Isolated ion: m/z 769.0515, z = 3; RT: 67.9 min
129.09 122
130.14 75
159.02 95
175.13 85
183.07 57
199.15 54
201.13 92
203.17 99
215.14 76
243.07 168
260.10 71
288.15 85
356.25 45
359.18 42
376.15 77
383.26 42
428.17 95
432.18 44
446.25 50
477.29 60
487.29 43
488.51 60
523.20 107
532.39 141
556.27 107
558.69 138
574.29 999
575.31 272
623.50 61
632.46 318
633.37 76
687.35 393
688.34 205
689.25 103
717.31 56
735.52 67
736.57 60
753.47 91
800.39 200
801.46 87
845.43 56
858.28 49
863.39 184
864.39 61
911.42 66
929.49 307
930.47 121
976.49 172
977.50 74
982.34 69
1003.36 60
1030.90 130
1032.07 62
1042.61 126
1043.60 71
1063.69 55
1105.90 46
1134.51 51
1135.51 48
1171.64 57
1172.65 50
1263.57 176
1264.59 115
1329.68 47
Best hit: MAGMKESQISAEIELLPTNDK (confidence 99%)
Calculated mass: 2304.1341 Da; Precursor mass error: -0.6 ppm; Backbone bonds with an ion: 13 of 20; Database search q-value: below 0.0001; Source protein: AP-2 complex subunit mu (Ap2m1, P84091); Species: Mus musculus; Order not fixed by the main ion series: M1-A2, M4-Q8, N19-K21
Peak annotations: 574.29 [y5], 687.35 [y6], 632.46 [b12++], 929.49 [y8], 575.31 [y5 iso1], 688.34 [y6 iso1], 800.39 [y7], 863.39 [b8], 1263.57 [b12], 976.49 [b9], 243.07 [b3-NH3], 532.39 [b10++], 558.69 [b11-H2O++], 1042.61 [y9], 129.09 [y1-H2O], 930.47 [y8 iso1], 1264.59 [b12 iso1], 556.27 [y5-H2O], 523.20 [b10-H2O++], 203.17 [b2], 753.47 [b14++], 801.46 [y7 iso1], 175.13 [a2], 376.15 [y3], 977.50 [b9 iso1], 260.10 [b3], 1043.60 [y9 iso1], 911.42 [y8-H2O], 864.39 [b8 iso1], 477.29 [y4], 1171.64 [y10], 845.43 [b8-H2O], 717.31 [b7-H2O], 1134.51 [b11], 1172.65 [y10 iso1], 1329.68 [y12], 432.18 [b8++], 359.18 [y3-NH3]

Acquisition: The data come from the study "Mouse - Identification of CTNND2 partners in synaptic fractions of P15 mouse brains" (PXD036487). The biological source of the sample is Mus musculus. Recorded for this sample: strain: Swiss; material: brain synaptic membrane fraction; time: postnatal day 15. Protease for the digest: trypsin. The mass spectrometer used was Orbitrap Fusion, with HCD as the fragmentation method. Low-resolution MS/MS; allow 0.5 m/z on fragment masses.